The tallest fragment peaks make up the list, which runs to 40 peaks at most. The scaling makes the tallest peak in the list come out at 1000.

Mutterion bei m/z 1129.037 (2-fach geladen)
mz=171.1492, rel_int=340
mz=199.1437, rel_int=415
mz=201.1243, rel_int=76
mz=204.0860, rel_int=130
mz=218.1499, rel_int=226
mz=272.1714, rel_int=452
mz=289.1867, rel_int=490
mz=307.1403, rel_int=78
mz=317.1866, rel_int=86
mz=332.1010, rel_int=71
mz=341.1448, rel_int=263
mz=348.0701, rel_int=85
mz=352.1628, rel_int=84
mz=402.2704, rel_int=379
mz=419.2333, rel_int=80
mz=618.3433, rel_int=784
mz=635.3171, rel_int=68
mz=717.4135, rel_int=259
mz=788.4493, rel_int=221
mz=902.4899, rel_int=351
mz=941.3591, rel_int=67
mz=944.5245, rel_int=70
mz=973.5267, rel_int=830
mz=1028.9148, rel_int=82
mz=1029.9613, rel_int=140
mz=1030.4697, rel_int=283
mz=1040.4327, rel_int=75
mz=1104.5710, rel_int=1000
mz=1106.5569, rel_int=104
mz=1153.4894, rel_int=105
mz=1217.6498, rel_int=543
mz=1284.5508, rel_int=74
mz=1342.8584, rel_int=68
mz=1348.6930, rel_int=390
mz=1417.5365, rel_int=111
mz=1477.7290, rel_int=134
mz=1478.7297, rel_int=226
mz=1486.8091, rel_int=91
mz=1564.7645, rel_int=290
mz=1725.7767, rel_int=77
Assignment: VVYGGGC[Carbamidomethyl]SEMLMANAVSELAAK
Posterior probability: 99%
Also possible: none close
PTMs: carbamidomethylation on C7
Formula: C95H157N25O32S3
Matched intensity: 79%
Bonds covered: 15 of 21
Observed mass: 2256.059 Da
Residues the ladder does not order: Y3-G4, G5-C7, S17-E18, A21-K22
Peak annotations: 218.15 (y2), 289.19 (y3), 402.27 (y4), 618.34 (y6), 717.41 (y7), 788.45 (y8), 902.49 (y9), 973.53 (y10), 1104.57 (y11), 1217.65 (y12), 1348.69 (y13), 1477.73 (y14), 1564.76 (y15), 1029.96 (y20^2), 199.14 (b2), 419.23 (b4), 1153.49 (b11), 1284.55 (b12), 201.12 (y2-NH3), 171.15 (a2), 332.10 (internal GGGC[Carbamidomethyl]), 1030.47 (y20^2 13C), 1478.73 (y14 13C)

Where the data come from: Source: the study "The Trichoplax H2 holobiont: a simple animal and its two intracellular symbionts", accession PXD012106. Material from Trichoplax sp. H2 was analysed. FASP digestion of pooled Trichoplax (10 or 30 animals), 0.8-3 ug peptide, nanoLC 75 cm C18 column with 460 min gradient, Q Exactive Plus. The sample: material: whole animals. Digestion: trypsin. The fragmentation method was HCD.